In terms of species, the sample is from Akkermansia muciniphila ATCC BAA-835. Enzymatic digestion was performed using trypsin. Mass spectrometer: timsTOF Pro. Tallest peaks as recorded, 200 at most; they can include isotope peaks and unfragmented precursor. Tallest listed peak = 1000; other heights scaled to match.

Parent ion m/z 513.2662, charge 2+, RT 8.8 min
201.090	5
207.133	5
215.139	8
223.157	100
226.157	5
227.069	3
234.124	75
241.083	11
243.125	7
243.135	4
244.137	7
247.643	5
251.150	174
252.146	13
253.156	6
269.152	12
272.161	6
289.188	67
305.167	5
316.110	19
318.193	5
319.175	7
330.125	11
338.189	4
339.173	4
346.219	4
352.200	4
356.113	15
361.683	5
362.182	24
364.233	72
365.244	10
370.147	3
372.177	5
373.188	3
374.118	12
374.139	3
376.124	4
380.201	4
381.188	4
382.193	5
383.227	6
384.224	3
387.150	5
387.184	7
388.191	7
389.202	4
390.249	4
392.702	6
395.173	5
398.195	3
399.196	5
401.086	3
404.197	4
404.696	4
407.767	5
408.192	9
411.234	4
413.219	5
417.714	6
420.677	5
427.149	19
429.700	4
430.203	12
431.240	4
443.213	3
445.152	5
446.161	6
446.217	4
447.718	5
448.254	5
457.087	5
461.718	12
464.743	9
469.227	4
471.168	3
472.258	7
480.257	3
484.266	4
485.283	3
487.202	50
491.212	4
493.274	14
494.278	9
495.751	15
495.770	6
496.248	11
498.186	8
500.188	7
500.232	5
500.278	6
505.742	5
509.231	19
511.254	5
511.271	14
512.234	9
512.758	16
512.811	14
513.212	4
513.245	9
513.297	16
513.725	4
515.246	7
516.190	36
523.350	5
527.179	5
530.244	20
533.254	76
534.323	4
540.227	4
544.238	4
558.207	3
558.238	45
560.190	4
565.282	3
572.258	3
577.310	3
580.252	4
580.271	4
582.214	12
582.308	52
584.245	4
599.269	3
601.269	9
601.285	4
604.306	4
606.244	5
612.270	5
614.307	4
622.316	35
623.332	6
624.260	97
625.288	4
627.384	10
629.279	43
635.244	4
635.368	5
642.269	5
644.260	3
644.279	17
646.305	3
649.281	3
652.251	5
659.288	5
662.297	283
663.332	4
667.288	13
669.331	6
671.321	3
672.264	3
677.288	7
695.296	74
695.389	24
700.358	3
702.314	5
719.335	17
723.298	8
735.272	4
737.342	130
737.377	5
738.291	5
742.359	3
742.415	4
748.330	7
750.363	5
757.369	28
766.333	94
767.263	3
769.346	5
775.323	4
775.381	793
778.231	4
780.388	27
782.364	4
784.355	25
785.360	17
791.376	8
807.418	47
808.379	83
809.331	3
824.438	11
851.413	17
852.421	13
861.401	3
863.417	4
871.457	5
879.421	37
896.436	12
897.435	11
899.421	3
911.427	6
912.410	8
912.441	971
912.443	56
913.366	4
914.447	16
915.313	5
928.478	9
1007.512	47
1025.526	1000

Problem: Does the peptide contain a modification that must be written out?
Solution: Nope.

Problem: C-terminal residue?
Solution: Lysine, i.e. K.

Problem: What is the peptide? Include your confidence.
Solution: IHLEEDAAK, probability 0.99

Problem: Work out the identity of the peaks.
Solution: 1025.53 (prec), 775.38 (y7), 662.30 (y6), 251.15 (b2), 737.34 (b6), 223.16 (a2), 808.38 (b7), 533.25 (y5), 364.23 (b3), 289.19 (y3), 912.44 (y8), 487.20 (internal LEED), 879.42 (b8), 622.32 (b5), 757.37 (y7-H2O), 780.39 (a7), 316.11 (internal EDA), 509.23 (internal HLEE), 719.34 (b6-H2O), 644.28 (y6-H2O), 493.27 (b4), 374.12 (internal EED), 494.28 (b4 M+1), 387.18 (y4-NH3), 515.25 (y5-H2O), 272.16 (y3-NH3), 372.18 (internal LEE), 445.15 (internal EEDA), 447.72 (y8-H2O++), 387.15 (internal EDAA), 604.31 (b5-H2O), 404.70 (b7++), 346.22 (b3-H2O), 861.40 (b8-H2O)

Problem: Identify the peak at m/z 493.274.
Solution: That peak, m/z 493.274, is b4: the first 4 residues (IHLE), charge 1+.

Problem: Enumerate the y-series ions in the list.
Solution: y3, y5, y6, y7 and y8.